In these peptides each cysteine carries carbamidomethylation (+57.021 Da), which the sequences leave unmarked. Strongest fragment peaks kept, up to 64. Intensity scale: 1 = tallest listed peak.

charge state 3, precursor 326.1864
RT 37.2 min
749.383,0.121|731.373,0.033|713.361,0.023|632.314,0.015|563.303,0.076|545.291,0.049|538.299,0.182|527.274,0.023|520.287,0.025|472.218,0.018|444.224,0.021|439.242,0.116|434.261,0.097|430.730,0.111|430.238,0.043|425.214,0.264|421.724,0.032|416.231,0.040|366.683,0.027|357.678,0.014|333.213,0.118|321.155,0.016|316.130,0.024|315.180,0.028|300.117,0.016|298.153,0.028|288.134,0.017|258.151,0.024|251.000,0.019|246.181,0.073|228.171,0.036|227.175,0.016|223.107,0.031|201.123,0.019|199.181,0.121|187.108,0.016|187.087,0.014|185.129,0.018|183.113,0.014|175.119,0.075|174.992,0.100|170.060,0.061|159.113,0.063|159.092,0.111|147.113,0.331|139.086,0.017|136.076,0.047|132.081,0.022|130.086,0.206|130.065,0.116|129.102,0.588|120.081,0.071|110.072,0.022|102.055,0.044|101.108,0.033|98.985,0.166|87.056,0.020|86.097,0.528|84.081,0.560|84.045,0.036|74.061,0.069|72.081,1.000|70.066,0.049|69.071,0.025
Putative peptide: VKWETSVK
Match confidence: secure
Alternatives: n/a
PTMs: none
Theoretical neutral mass: 975.5389 Da
Bonds covered: 7 of 7
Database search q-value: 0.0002
Observed mass: 975.537 Da
Order taken from the database: none
Marked peaks: y1 147.113 | y1^2 74.061 | y2 246.181 | y3 333.213 | y4 434.261 | y5 563.303 | y6 749.383 | y7^2 439.242 | b2 228.171 | b6 731.373 | y1-H2O 129.102 | y1-NH3 130.086 | y5-H2O 545.291 | y6-NH3^2 366.683 | y7-H2O^2 430.238 | y7-NH3^2 430.730 | b6-H2O 713.361 | b6-NH3^2 357.678 | int(SV-CO) 159.113 | int(SV) 187.108 | int(WE-CO) 288.134 | int(KW) 315.180 | int(WE) 316.130 | int(KWE) 444.224 | Imm-V 72.081 | Imm-E-H2O 84.045 | Imm-K-NH3 84.081 | Imm-K 101.108 | Imm-E 102.055 | Imm-W 159.092

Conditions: Material from Segatella baroniae B14 was analysed. Sample conditions: strain: B14; material: cells; medium: M2-B. Digestion of the proteins employed trypsin. Setup: Q Exactive HF, HCD.